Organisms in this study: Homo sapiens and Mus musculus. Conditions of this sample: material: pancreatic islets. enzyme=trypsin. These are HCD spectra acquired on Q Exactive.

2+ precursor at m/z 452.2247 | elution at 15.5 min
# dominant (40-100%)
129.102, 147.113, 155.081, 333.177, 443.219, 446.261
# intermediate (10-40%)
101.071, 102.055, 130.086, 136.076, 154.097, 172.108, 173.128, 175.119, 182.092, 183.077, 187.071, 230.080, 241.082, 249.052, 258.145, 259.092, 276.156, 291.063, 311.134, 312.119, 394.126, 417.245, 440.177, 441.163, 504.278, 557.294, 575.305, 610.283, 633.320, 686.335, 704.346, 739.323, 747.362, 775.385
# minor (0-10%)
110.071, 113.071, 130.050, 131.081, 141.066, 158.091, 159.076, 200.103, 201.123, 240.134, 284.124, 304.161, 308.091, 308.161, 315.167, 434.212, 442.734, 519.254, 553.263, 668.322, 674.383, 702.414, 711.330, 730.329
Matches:
1. QAEEIGEK 99%
PTMs: none | Chemical formula: C37H62N10O16 | Calculated monoisotopic mass: 902.4345 Da | Explained intensity: 67% | Bonds covered: 7 of 7 | Observed mass: 902.435 Da | Stretches of unproven order: none
Ion assignments:
147.113  y1
276.156  y2
333.177  y3
446.261  y4
575.305  y5
704.346  y6
775.385  y7
200.103  b2
129.102  y1-18
130.086  y1-17
258.145  y2-18
315.167  y3-18
557.294  y5-18
686.335  y6-18
182.092  b2-18
183.077  b2-17
311.134  b3-18
312.119  b3-17
440.177  b4-18
441.163  b4-17
553.263  b5-18
610.283  b6-18
739.323  b7-18
101.071  a1
172.108  a2
443.219  precursor-18(2+)
159.076  int GE-28
187.071  int GE
241.082  int EE-18
259.092  int EE
102.055  immonium E